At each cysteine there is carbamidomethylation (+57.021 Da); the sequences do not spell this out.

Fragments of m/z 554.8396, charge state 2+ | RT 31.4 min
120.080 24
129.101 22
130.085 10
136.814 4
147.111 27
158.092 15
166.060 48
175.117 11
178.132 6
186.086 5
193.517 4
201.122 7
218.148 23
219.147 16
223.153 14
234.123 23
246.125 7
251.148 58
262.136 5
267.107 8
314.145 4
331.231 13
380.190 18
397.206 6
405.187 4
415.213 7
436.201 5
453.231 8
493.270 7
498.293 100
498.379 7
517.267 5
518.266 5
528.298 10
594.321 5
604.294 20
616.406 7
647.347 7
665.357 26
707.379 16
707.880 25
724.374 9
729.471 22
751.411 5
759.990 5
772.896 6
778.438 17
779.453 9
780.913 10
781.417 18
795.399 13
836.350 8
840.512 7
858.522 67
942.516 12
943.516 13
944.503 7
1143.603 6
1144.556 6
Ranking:
#1 IHQ(+0.98)LTAILAK, probability 99%
Modified residues: deamidation on Q3; Elemental formula: C51H89N13O14; Theoretical neutral mass: 1107.6652 Da; Precursor mass error: -0.5 ppm; Explained intensity: 50%; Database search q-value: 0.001; Order not shown by the fragments: none
Marked peaks: 129.101 [y(1)-H2O]; 130.085 [y(1)-NH3]; 147.111 [y(1)]; 201.122 [y(2)-NH3]; 218.148 [y(2)]; 223.153 [a(2)]; 251.148 [b(2)]; 267.107 [internal HQ(+0.98)]; 331.231 [y(3)]; 380.190 [b(3)]; 415.213 [internal Q(+0.98)LTA]; 493.270 [b(4)]; 498.293 [y(9) 2+]; 594.321 [b(5)]; 647.347 [b(6)-H2O]; 665.357 [b(6)]; 778.438 [b(7)]; 840.512 [y(8)-H2O]; 858.522 [y(8)]

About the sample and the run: For digestion, trypsin was used. Setup: Orbitrap Exploris 480, HCD.